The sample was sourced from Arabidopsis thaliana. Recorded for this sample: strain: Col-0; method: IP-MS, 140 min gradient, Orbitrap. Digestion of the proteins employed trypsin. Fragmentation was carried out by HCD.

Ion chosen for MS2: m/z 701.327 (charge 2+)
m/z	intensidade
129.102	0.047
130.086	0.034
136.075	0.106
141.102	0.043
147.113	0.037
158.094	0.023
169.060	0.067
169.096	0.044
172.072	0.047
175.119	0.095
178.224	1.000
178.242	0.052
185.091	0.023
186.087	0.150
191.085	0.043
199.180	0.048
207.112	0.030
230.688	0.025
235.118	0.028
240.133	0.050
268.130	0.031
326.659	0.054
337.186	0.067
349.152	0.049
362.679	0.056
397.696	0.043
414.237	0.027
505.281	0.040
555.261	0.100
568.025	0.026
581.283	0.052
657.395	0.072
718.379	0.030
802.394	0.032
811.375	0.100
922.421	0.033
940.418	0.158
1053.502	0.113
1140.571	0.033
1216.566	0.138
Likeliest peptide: GQYLETEQMFR, probability 0.99
PTMs: none | Elemental formula: C61H92N16O20S | Matched intensity: 32% | Bonds covered: 6 of 10 | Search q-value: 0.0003
Fragment matches: Imm-Y (136.075) | a2 (158.094) | b2-NH3 (169.060) | y1 (175.119) | b2 (186.087) | b3 (349.152) | y4 (581.283) | y6 (811.375) | y7 (940.418) | y8 (1053.502) | y9 (1216.566)